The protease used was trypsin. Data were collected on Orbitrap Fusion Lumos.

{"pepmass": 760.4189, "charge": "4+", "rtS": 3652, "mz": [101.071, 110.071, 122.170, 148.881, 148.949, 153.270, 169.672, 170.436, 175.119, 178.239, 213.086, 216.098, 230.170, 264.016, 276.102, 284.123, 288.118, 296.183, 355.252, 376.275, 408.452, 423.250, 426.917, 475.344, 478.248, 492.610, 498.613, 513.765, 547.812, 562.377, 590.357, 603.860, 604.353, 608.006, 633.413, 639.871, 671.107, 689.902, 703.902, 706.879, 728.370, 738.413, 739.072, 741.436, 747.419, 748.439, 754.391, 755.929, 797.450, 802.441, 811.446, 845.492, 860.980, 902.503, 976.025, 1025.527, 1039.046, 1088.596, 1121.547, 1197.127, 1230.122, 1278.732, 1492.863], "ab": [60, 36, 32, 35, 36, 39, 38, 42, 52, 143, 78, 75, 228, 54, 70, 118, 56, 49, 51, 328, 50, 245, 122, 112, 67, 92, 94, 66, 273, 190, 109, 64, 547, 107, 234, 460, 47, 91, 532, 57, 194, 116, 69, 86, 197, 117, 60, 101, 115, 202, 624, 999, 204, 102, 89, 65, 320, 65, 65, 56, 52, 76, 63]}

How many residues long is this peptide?
26 residues.

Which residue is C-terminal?
K, lysine.

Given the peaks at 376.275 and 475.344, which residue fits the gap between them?
The residue mass of valine (V) is 99.068, which matches the gap of 99.069.

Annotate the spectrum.
y1 +K(+229.16) = 376.275, y2 +V = 475.344, y3 +S = 562.377, y4 +A = 633.413, y5 +D = 748.439, y6 +P = 845.492, y6(2+) = 423.250, b9(2+) = 547.812, b10(2+) +I = 604.353, b11 +A = 1278.732, b11(2+) = 639.871, b12(2+) +Q = 703.902, b13(2+) +S = 747.419, b14(2+) +Q = 811.446, b15(2+) +V = 860.980, b17(2+) +TE = 976.025, b13-H2O(2+) = 738.413, b14-H2O(2+) = 802.441, b16-H2O(2+) = 902.503, b19-H2O(2+) = 1039.046, int PD = 213.086, int QS = 216.098, int PDA = 284.123, int TEG = 288.118, imm(Q) = 101.071, cleaved tag = 230.170

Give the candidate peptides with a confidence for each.
(+229.16)-SPRPTSAPAIAQSQVTEGSVPDASVK(+229.16), secure, 99%

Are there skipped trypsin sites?
It has none.

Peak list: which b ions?
b9, b10, b11, b12, b13, b14, b15 and b17.

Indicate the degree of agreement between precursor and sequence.
Since the calculated m/z is 760.4185, the error works out to +0.5 ppm.